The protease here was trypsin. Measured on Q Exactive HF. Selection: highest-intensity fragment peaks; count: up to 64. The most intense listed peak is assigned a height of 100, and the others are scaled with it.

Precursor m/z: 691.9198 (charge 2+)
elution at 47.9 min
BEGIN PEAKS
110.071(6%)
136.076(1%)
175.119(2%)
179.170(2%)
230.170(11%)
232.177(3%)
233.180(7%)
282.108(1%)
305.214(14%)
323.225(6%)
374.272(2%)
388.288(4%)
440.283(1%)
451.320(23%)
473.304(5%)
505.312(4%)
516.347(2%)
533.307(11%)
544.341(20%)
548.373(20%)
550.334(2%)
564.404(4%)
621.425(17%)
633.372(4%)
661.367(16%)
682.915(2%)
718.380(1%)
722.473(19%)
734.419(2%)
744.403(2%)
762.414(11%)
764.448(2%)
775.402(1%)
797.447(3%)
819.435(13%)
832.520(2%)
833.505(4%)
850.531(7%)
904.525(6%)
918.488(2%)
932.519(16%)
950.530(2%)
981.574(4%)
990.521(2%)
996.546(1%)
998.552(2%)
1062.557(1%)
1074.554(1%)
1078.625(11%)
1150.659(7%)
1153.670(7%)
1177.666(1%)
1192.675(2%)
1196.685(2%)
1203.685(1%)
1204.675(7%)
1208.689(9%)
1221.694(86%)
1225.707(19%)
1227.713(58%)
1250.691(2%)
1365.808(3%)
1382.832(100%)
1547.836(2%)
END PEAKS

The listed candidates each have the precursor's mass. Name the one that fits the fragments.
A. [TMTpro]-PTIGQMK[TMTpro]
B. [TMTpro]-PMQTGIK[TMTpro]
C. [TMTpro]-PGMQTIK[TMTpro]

Choice B, [TMTpro]-PMQTGIK[TMTpro].

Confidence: 99%
Ion assignments:
- p+, 1382.832
- y1+, 451.320
- y4+, 722.473
- y3+, 621.425
- b3+, 661.367
- b6+, 932.519
- tag ion, 305.214
- b5+, 819.435
- b4+, 762.414
- b2+, 533.307
- y5+, 850.531
- a6+, 904.525
- y2+, 564.404
- y5-NH3+, 833.505
- a2+, 505.312
- y6+, 981.574
- a3+, 633.372
- a4+, 734.419
- p-H2O++, 682.915
- a1+, 374.272
- y5-H2O+, 832.520
- b4-H2O+, 744.403